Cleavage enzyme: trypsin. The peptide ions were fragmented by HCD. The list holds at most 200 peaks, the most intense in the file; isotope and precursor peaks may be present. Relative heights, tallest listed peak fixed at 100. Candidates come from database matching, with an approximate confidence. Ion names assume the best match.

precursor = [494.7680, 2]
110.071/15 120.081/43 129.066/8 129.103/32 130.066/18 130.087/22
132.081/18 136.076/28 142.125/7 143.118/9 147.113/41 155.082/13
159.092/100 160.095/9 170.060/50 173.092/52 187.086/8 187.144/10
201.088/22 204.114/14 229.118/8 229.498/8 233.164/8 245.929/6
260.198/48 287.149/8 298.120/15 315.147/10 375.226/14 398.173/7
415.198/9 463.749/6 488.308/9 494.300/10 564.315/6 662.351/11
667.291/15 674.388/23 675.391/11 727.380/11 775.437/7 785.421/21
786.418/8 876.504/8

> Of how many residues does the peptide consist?
The peptide is 7 residues long.

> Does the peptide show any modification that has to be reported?
No, nothing to report.

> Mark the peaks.
129.103 (y1-18) | 130.087 (y1-17) | 147.113 (y1) | 159.092 (imm. W) | 160.095 (imm. W+i) | 229.118 (internal-ID) | 260.198 (y2) | 287.149 (a2) | 298.120 (b2-17) | 315.147 (b2) | 375.226 (y3) | 415.198 (internal-WID) | 488.308 (y4) | 674.388 (y5) | 675.391 (y5+i) | 785.421 (y6-17) | 786.418 (y6-17+i)

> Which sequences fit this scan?
WQWIDLK 99%

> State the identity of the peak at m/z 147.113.
The ion at m/z 147.113 is y1, corresponding to the last residue (K), charge 1+.

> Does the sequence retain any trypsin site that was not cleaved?
It has none.

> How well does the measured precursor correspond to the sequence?
Using the theoretical m/z of 494.7662, one obtains an error of +3.7 ppm.

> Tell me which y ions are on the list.
y1, y2, y3, y4 and y5.